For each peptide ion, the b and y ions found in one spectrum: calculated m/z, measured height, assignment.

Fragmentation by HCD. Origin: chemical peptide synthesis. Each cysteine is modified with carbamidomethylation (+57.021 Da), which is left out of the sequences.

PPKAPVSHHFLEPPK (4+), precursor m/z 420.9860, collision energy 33
147.11 ... 38 [y1]
171.11 ... 10 [y3^2]
195.11 ... 6 [b2]
244.17 ... 40 [y2]
246.15 ... 13 [b5^2]
323.21 ... 10 [b3]
341.22 ... 100 [y3]
366.87 ... 10 [b10^3]
394.24 ... 17 [b4]
407.73 ... 8 [b8^2]
434.24 ... 9 [y7^2]
447.58 ... 15 [b12^3]
476.26 ... 34 [b9^2]
502.77 ... 7 [y8^2]
546.29 ... 11 [y9^2]
549.80 ... 34 [b10^2]
606.34 ... 18 [b11^2]
644.35 ... 11 [y11^2]
670.86 ... 14 [b12^2]
730.41 ... 14 [y6]
814.46 ... 15 [b8]
867.47 ... 10 [y7]

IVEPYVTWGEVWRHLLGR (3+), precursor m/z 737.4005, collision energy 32
175.12 ... 13 [y1]
213.16 ... 27 [b2]
342.20 ... 8 [b3]
611.84 ... 12 [y10^2]
704.88 ... 13 [y11^2]
755.41 ... 36 [y12^2]
804.94 ... 17 [y13^2]
886.47 ... 13 [y14^2]
935.00 ... 100 [y15^2]
999.52 ... 41 [y16^2]
1049.06 ... 8 [y17^2]

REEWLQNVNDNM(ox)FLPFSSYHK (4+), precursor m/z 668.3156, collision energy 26
147.11 ... 5 [y1]
284.17 ... 7 [y2]
286.15 ... 2 [b2]
301.14 ... 6 [b4^2]
357.68 ... 11 [b5^2]
415.19 ... 11 [b3]
421.71 ... 9 [b6^2]
433.21 ... 16 [y7^2]
447.24 ... 2 [y3]
478.73 ... 12 [b7^2]
489.76 ... 4 [y8^2]
528.27 ... 14 [b8^2]
534.27 ... 4 [y4]
563.29 ... 4 [y9^2]
601.27 ... 56 [b4]
621.30 ... 12 [y5]
636.81 ... 2 [y10^2]
693.83 ... 6 [y11^2]
699.82 ... 2 [b11^2]
714.36 ... 52 [b5]
768.37 ... 6 [y6]
773.34 ... 9 [b12^2]
808.36 ... 43 [y13^2]
842.42 ... 26 [b6]
857.90 ... 12 [y14^2]
865.42 ... 100 [y7]
914.92 ... 29 [y15^2]
956.46 ... 31 [b7]
978.50 ... 11 [y8]
978.95 ... 5 [y16^2]
1035.49 ... 2 [y17^2]
1055.53 ... 5 [b8]
1125.57 ... 8 [y9]

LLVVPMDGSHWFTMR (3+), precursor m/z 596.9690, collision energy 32
175.12 ... 5 [y1]
227.18 ... 49 [b2]
306.16 ... 2 [y2]
326.24 ... 17 [b3]
407.21 ... 5 [y3]
425.31 ... 1 [b4]
439.21 ... 3 [y6^2]
482.73 ... 1 [y7^2]
511.24 ... 6 [y8^2]
554.28 ... 8 [y4]
568.75 ... 9 [y9^2]
618.32 ... 1 [b11^2]
634.27 ... 12 [y10^2]
682.80 ... 100 [y11^2]
732.33 ... 12 [y12^2]
740.35 ... 12 [y5]
781.87 ... 2 [y13^2]
877.41 ... 6 [y6]
964.45 ... 3 [y7]
1021.47 ... 8 [y8]
1136.49 ... 12 [y9]
1267.53 ... 6 [y10]
1364.59 ... 9 [y11]

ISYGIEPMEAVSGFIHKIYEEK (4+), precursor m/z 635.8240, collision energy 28
147.11 ... 4 [y1]
201.12 ... 22 [b2]
276.16 ... 9 [y2]
421.21 ... 15 [b4]
450.91 ... 3 [y11^3]
473.75 ... 4 [y7^2]
483.93 ... 9 [y12^3]
534.29 ... 16 [b5]
568.26 ... 4 [y4]
626.65 ... 69 [y16^3]
632.34 ... 20 [y10^2]
663.33 ... 32 [b6]
669.67 ... 4 [y17^3]
675.86 ... 100 [y11^2]
725.39 ... 58 [y12^2]
760.39 ... 16 [b7]
760.91 ... 74 [y13^2]
780.72 ... 18 [y20^3]
809.44 ... 5 [y6]
825.43 ... 82 [y14^2]
890.95 ... 13 [y15^2]
939.48 ... 61 [y16^2]
1004.00 ... 14 [y17^2]
1020.47 ... 10 [b9]
1060.54 ... 5 [y18^2]
1089.05 ... 10 [y19^2]
1091.51 ... 9 [b10]

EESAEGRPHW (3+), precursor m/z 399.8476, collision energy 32
205.10 ... 63 [y1]
326.67 ... 24 [y5^2]
342.16 ... 17 [y2]
391.19 ... 27 [y6^2]
426.71 ... 43 [y7^2]
439.21 ... 31 [y3]
470.23 ... 49 [y8^2]
652.33 ... 91 [y5]
781.37 ... 100 [y6]
852.41 ... 19 [y7]

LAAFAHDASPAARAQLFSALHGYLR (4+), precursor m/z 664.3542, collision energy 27
175.12 ... 14 [y1]
185.13 ... 27 [b2]
256.17 ... 25 [b3]
288.20 ... 6 [y2]
323.18 ... 60 [y5^2]
379.72 ... 9 [y6^2]
403.23 ... 12 [b4]
415.24 ... 5 [y7^2]
451.27 ... 3 [y3]
458.75 ... 7 [y8^2]
474.27 ... 10 [b5]
508.29 ... 58 [y4]
531.28 ... 3 [b16^3]
580.31 ... 3 [b17^3]
591.00 ... 10 [y16^3]
609.32 ... 8 [b18^3]
611.33 ... 11 [b6]
620.01 ... 10 [y17^3]
643.69 ... 13 [y18^3]
645.35 ... 61 [y5]
670.69 ... 3 [b20^3]
682.03 ... 40 [y19^3]
688.38 ... 3 [y12^2]
716.38 ... 18 [b21^3]
726.36 ... 10 [b7]
727.72 ... 100 [y20^3]
735.38 ... 6 [b22^3]
739.88 ... 10 [b15^2]
751.39 ... 48 [y21^3]
758.43 ... 8 [y6]
796.42 ... 12 [b16^2]
800.42 ... 21 [y22^3]
824.10 ... 41 [y23^3]
827.43 ... 4 [b24^3]
829.47 ... 4 [y7]
847.78 ... 11 [y24^3]
869.95 ... 9 [b17^2]
884.43 ... 8 [b9]
885.99 ... 11 [y16^2]
913.47 ... 14 [b18^2]
916.50 ... 9 [y8]
929.51 ... 9 [y17^2]
948.99 ... 29 [b19^2]
965.03 ... 9 [y18^2]
1005.53 ... 22 [b20^2]
1022.54 ... 13 [y19^2]
1063.57 ... 3 [y9]
1350.69 ... 2 [b14]

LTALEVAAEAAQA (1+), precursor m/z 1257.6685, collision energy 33
215.14 ... 13 [b2]
218.11 ... 23 [y2]
286.18 ... 57 [b3]
289.15 ... 11 [y3]
360.19 ... 9 [y4]
399.26 ... 40 [b4]
489.23 ... 3 [y5]
528.30 ... 100 [b5]
560.27 ... 7 [y6]
627.37 ... 88 [b6]
631.30 ... 6 [y7]
698.41 ... 94 [b7]
730.37 ... 4 [y8]
769.45 ... 77 [b8]
898.49 ... 67 [b9]
969.53 ... 39 [b10]
1040.56 ... 9 [b11]

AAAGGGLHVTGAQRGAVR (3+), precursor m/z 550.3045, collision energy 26
143.08 ... 26 [b2]
175.12 ... 2 [y1]
214.12 ... 8 [b3]
271.14 ... 3 [b4]
328.16 ... 2 [b5]
385.18 ... 2 [b6]
407.74 ... 2 [y8^2]
458.26 ... 8 [y9^2]
498.27 ... 3 [b7]
507.79 ... 10 [y10^2]
576.32 ... 35 [y11^2]
632.87 ... 7 [y12^2]
635.33 ... 3 [b8]
661.38 ... 13 [y13^2]
689.89 ... 25 [y14^2]
718.40 ... 75 [y15^2]
734.39 ... 1 [b9]
737.90 ... 2 [b17^2]
753.92 ... 100 [y16^2]
789.43 ... 6 [y17^2]

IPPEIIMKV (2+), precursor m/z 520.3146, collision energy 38
118.09 ... 40 [y1]
211.14 ... 100 [b2]
246.18 ... 59 [y2]
308.20 ... 20 [b3]
415.25 ... 9 [y7^2]
437.24 ... 32 [b4]
463.77 ... 23 [y8^2]
490.31 ... 8 [y4]
550.32 ... 32 [b5]
829.49 ... 33 [y7]